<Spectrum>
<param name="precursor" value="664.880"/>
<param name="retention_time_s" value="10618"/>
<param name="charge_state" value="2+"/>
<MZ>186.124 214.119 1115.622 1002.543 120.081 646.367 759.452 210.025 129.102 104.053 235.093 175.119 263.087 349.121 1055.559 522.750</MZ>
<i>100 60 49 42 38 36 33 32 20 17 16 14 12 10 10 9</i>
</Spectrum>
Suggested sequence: NVLGWILMQVR (99%)
Mods: none
Molecular formula: C61H101N17O14S
Monoisotopic mass: 1327.7435 Da
Intensity explained: 72%
Cleavages seen: 6 of 10
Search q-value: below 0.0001
Order not shown by the fragments: N1-V2, G4-W5, L7-Q9
Peak annotations:
  104.053 immonium M
  175.119 y1
  186.124 a2
  214.119 b2
  646.367 y5
  759.452 y6
  1002.543 y8
  1055.559 b9
  1115.622 y9

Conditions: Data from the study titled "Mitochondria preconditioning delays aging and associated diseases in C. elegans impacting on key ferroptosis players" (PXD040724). Taxonomy: Caenorhabditis elegans. Sample details: material: whole worms; extract: tryptic digest of worm lysate. The protease used was trypsin. The instrument used was Q Exactive.